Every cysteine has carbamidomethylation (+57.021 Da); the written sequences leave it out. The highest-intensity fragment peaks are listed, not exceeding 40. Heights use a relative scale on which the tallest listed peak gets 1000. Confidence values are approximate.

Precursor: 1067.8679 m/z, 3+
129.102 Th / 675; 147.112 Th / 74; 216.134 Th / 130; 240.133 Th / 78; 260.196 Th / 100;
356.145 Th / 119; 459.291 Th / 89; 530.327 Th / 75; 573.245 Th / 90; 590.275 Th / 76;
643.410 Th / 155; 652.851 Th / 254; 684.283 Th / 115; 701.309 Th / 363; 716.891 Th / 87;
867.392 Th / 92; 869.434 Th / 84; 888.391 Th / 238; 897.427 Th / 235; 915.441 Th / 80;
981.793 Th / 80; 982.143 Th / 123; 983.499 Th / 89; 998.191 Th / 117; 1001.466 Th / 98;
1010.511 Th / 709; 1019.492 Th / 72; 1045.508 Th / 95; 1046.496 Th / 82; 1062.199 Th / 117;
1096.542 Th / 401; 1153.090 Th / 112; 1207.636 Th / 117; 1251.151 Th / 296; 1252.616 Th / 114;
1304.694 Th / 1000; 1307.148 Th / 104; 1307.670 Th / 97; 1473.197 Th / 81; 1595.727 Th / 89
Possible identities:
- KEGEEQPVLPEETESSKPGPSAHDLAAQLK: strong
Calculated monoisotopic mass: 3200.5837 Da | Matched intensity: 78% | Backbone bonds with an ion: 14 of 29 | Protein match: E3 ubiquitin-protein ligase UBR5 (UBR5, O95071) | Position in protein: 2120-2149 | Organism: Homo sapiens
Annotated peaks:
m/z 147.11: y1
m/z 260.20: y2
m/z 459.29: y4
m/z 530.33: y5
m/z 643.41: y6
m/z 1207.64: y12
m/z 1304.69: y13
m/z 652.85: y13^2
m/z 716.89: y14^2
m/z 983.50: y19^2
m/z 1096.54: y21^2
m/z 1153.09: y22^2
m/z 1251.15: y24^2
m/z 573.25: b5
m/z 701.31: b6
m/z 897.43: b8
m/z 1010.51: b9
m/z 1595.73: b14
m/z 129.10: y1-18
m/z 240.13: b2-18
m/z 684.28: b6-17
m/z 869.43: a8
m/z 1062.20: parent-17^3
m/z 216.13: internal SK
m/z 356.15: internal PEE

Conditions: In terms of species, the sample is from Homo sapiens. Sample details: run type: fraction series; strain: MHCC97H; material: cells; health: hepatocellular carcinoma; method: Q Exactive, data-dependent LC-MS/MS. Ions fragmented via HCD.